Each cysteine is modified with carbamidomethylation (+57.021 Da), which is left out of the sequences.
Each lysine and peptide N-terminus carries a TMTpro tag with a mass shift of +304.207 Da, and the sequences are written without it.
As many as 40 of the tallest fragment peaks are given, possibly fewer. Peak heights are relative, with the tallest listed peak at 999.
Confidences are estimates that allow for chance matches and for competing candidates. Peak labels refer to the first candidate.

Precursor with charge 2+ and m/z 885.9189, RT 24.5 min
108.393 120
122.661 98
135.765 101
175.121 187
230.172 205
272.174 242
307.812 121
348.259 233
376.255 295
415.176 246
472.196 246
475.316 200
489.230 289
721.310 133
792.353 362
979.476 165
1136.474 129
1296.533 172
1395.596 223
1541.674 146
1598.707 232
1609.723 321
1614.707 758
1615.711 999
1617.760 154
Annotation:
y1	175.121
y4	489.230
y6	721.310
y7	792.353
y10	1136.474
y11	1296.533
y12	1395.596
b1	376.255
b2	475.316
b6	979.476
y3-NH3	415.176
y4-NH3	472.196
a1	348.259
Ranking:
#1 AVCSQEAMTGPCR (very strong)
Mods: only the fixed ones | Molecular formula: C64[13C]7H120N20[15N]2O24S3 | Calculated monoisotopic mass: 1769.8184 Da | Backbone bonds with an ion: 7 of 12 | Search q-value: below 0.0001 | Measured neutral mass: 1769.823 Da | Stretches of unproven order: S4-E6, M8-T9, G10-C12

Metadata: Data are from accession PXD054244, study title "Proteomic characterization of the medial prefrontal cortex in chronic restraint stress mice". The sample derives from Mus musculus. Experimental condition: material: medial prefrontal cortex. Digestion of the proteins employed trypsin. Tandem mass spectra were obtained on Orbitrap Fusion Lumos.